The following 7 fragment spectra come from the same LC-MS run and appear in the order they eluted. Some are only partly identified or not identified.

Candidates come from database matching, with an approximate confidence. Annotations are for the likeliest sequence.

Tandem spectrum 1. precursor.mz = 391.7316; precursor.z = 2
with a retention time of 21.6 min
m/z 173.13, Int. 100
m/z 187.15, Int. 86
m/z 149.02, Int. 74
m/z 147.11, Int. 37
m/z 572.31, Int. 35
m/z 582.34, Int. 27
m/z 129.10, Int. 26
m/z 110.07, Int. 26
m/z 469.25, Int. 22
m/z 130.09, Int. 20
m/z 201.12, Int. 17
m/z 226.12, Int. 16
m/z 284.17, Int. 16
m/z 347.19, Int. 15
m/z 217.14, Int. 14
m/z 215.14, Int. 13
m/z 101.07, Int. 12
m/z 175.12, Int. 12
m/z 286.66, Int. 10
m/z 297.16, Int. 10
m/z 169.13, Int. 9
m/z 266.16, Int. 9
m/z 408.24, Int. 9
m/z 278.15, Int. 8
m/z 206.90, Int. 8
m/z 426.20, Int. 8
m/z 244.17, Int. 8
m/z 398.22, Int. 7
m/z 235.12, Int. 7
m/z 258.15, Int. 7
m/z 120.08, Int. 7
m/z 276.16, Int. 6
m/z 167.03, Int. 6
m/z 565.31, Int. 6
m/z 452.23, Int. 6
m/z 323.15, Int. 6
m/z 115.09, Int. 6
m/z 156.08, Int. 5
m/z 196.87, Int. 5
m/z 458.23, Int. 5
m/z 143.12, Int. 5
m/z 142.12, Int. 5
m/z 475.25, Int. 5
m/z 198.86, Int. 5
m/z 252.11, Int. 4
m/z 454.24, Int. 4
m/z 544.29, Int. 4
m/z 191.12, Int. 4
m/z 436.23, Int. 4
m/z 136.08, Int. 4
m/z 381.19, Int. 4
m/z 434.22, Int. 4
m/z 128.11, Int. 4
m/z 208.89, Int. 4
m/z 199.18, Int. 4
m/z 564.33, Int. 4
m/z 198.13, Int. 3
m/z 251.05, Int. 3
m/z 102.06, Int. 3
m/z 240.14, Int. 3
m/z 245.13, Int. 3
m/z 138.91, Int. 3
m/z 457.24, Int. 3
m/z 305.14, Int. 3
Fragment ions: y1 +K = 147.11, y2 +H = 284.17, y3 +N = 398.22, y4 +A = 469.25, y5 +I = 582.34, b2 +SL = 201.12, y1-H2O = 129.10, y1-NH3 = 130.09, y2-H2O = 266.16, y3-NH3 = 381.19, y4-NH3 = 452.23, y5-NH3 = 565.31, a2 = 173.13, internal ANH = 323.15, internal IANH = 436.23, H immonium = 110.07
Suggested sequence: SLIANHK (strong)
Modified residues: none
Monoisotopic mass: 781.4446 Da
Explained intensity: 41%
Protein: NADH:ubiquinone reductase (non-electrogenic) (NDE1, Q5AEC9)
Measured neutral mass: 781.449 Da

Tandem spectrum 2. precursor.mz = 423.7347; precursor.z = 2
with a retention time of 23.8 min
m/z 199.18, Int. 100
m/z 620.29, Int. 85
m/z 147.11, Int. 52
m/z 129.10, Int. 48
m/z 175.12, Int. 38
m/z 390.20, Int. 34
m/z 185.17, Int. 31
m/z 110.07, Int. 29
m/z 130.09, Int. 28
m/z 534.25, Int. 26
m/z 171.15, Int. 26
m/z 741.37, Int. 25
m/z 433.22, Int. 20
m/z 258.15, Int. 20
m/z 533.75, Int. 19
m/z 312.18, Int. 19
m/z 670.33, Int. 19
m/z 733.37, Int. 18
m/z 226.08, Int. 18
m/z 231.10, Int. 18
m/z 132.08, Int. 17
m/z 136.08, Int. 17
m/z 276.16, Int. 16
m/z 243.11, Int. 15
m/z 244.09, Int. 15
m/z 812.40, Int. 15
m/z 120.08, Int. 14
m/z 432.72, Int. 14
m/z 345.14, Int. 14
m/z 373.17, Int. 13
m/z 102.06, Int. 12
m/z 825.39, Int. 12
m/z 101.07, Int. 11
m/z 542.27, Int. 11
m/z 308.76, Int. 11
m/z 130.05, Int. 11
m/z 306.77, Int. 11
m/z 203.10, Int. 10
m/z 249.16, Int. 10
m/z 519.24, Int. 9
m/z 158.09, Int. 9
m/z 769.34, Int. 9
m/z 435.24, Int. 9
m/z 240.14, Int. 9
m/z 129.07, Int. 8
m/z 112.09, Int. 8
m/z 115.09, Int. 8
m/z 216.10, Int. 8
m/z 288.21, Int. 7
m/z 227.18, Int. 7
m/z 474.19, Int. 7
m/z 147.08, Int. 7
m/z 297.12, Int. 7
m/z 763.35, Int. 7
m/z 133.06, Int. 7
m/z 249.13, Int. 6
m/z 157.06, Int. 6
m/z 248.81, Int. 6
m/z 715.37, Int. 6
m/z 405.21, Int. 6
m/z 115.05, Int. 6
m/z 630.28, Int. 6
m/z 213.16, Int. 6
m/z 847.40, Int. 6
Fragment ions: y1 +K = 147.11, y2 +E = 276.16, y3 +N = 390.20, y4 +E = 519.24, y5 +T = 620.29, y6 +I = 733.37, b2 +LI = 227.18, y1-H2O = 129.10, y1-NH3 = 130.09, y2-H2O = 258.15, y3-NH3 = 373.17, y6-H2O = 715.37, a2 = 199.18, internal TEN = 345.14, internal TENE = 474.19, E immonium = 102.06
Suggested sequence: LITENEK (very strong)
Modified residues: none
Monoisotopic mass: 845.4494 Da
Explained intensity: 43%
Protein: HIG1 domain-containing protein (CAALFM_C301540WA, Q5AJA1)
Measured neutral mass: 845.455 Da

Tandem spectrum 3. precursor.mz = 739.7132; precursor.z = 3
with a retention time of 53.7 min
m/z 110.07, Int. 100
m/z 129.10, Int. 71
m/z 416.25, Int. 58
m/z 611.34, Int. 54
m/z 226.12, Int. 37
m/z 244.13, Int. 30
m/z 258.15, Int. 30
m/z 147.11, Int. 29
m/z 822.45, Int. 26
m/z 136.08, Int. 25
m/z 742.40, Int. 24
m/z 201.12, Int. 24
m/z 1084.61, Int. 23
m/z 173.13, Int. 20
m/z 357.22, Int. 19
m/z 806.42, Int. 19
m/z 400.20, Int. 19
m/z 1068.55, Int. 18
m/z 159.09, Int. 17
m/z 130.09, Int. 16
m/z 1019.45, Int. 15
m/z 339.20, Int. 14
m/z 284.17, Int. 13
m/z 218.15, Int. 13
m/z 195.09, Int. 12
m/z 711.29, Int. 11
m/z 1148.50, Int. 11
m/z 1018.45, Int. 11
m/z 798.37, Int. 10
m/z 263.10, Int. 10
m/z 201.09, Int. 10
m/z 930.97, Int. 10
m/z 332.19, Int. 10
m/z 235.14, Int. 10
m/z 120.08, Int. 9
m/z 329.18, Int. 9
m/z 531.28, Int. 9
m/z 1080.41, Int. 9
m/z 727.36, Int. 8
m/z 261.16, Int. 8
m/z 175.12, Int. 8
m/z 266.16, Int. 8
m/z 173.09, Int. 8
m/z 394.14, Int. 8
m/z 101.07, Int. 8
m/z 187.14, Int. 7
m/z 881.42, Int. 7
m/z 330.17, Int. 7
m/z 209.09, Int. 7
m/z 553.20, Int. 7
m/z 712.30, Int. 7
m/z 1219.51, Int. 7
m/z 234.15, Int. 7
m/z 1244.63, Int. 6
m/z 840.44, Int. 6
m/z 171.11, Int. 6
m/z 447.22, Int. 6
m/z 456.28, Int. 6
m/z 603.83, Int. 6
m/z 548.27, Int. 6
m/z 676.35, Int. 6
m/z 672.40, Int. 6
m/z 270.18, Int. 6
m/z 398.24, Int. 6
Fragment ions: nothing assigned
Suggested sequence: no peptide assigned
Measured neutral mass: 2216.118 Da
Seems to contain ions of: SGLAEGYSYTDANK (2+, m/z 738.34): y1 = 147.11, b3 = 258.15, y2 = 261.16, b4 = 329.18, y3 = 332.19, y4 = 447.22, y7 = 798.37, y9 = 1018.45

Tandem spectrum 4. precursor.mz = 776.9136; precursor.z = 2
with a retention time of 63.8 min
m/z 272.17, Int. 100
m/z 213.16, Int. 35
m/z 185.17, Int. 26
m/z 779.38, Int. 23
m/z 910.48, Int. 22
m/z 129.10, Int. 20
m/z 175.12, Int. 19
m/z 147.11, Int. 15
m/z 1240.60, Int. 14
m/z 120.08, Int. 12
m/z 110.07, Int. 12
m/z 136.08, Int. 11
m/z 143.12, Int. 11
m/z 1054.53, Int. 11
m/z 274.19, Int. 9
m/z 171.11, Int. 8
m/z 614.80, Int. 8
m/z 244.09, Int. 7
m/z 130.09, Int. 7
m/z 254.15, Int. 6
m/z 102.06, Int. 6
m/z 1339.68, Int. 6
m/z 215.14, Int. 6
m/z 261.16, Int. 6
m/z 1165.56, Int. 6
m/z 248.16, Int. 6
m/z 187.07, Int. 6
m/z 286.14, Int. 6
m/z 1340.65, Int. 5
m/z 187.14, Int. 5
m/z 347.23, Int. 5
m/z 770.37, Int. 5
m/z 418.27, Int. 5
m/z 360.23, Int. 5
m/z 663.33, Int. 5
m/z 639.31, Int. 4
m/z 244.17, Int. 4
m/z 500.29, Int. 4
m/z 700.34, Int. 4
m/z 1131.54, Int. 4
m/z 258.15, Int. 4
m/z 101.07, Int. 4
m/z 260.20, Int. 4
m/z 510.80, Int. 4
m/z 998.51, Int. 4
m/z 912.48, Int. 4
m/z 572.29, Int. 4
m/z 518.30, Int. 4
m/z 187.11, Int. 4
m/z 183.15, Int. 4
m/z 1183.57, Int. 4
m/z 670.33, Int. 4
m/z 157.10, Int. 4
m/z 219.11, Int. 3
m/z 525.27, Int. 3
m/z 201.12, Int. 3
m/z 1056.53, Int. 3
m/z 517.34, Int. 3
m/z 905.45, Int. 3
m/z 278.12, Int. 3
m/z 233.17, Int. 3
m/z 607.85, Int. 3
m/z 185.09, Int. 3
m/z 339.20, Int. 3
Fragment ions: nothing assigned
Suggested sequence: not identified
Measured neutral mass: 1551.813 Da

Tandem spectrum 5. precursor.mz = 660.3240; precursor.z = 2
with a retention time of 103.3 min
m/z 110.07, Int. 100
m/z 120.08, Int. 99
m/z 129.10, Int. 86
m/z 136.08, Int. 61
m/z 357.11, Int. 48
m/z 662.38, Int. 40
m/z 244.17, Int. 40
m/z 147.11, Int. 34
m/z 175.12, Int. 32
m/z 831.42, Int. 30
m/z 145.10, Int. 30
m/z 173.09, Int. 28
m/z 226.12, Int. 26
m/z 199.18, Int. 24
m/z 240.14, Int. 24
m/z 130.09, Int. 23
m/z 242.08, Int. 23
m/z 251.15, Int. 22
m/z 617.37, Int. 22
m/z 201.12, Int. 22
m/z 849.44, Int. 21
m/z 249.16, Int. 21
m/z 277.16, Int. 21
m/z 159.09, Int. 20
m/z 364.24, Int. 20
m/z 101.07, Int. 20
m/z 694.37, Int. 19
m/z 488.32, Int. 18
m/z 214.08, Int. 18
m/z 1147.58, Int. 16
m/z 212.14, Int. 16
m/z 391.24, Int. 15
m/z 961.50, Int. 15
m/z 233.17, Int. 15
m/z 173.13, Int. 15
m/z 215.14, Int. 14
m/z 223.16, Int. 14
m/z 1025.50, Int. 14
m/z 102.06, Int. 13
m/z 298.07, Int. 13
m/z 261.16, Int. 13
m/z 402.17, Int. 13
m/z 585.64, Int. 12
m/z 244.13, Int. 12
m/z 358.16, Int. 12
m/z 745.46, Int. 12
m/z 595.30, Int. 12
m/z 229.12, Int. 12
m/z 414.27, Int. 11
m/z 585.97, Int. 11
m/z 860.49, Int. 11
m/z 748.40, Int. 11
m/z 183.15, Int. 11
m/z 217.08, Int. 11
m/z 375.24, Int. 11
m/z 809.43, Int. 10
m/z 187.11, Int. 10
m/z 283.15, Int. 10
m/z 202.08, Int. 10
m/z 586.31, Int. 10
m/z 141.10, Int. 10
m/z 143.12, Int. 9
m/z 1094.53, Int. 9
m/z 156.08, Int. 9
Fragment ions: nothing assigned
Suggested sequence: unidentified
Measured neutral mass: 1318.633 Da

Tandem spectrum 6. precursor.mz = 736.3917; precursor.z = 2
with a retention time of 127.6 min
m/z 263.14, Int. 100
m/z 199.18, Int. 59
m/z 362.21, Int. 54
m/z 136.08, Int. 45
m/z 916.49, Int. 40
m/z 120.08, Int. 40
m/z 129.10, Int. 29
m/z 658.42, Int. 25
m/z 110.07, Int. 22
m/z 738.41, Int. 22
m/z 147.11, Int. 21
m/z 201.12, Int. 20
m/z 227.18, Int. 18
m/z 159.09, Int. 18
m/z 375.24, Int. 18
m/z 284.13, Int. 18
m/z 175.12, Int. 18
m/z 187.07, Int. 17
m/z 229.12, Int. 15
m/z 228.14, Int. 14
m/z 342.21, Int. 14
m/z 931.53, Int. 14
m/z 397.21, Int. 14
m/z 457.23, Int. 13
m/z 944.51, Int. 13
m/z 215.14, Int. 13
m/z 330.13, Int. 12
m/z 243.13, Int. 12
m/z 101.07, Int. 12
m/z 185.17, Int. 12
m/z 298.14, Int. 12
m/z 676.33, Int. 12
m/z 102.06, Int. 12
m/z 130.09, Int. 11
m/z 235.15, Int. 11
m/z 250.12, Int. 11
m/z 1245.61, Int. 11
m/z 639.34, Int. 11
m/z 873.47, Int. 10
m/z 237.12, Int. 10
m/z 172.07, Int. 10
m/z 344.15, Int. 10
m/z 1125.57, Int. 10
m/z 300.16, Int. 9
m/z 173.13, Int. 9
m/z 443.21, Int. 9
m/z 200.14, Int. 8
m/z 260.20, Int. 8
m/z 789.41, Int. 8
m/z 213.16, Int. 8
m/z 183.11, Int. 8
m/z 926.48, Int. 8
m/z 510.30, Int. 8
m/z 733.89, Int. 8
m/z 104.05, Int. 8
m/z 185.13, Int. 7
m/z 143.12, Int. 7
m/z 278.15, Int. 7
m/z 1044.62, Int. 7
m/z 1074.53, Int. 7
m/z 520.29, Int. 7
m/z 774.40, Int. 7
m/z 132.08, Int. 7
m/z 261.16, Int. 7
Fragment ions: y1 +K = 147.11, y2 +M = 278.15, y4 +LE = 520.29, y8 = 916.49, y11 +DDV = 1245.61, b2 +LI = 227.18, b3 +D = 342.21, b4 +D = 457.23, y1-H2O = 129.10, y1-NH3 = 130.09, a2 = 199.18, internal PAD = 284.13, internal ADI = 300.16, internal DDV = 330.13, internal IDD = 344.15, internal PADI = 397.21, internal IDDV = 443.21, internal PADIL = 510.30, internal PADILE = 639.34, E immonium = 102.06, M immonium = 104.05
Suggested sequence: LIDDVPADILEMK (strong)
Modified residues: none
Monoisotopic mass: 1470.7640 Da
Explained intensity: 33%
Protein: Elf1p (ELF1, A0A1D8PTY4)
Measured neutral mass: 1470.769 Da

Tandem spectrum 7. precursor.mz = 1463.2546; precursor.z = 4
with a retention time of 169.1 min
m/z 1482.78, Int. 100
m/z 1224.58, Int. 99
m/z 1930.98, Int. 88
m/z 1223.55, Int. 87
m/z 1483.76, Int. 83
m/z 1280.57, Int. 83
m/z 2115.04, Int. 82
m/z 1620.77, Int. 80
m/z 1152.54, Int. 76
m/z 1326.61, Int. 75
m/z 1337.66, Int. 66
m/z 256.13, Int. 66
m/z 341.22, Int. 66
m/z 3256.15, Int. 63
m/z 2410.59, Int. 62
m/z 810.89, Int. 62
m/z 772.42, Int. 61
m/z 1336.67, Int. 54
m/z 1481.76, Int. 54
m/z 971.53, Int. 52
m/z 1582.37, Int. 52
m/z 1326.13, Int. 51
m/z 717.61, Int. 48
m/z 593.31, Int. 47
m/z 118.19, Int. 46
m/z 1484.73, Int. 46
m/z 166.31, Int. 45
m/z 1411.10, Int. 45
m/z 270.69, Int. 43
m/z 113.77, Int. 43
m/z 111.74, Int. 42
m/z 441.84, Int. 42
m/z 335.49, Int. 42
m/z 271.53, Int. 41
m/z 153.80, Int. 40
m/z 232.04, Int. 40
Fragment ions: nothing assigned
Suggested sequence: unknown
Measured neutral mass: 5848.989 Da

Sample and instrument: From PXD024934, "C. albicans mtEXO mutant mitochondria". Species: Candida albicans. Recorded for this sample: material: isolated mitochondria; extract: FASP trypsin digest. Proteins were digested with trypsin. Acquired on LTQ Orbitrap Elite with HCD.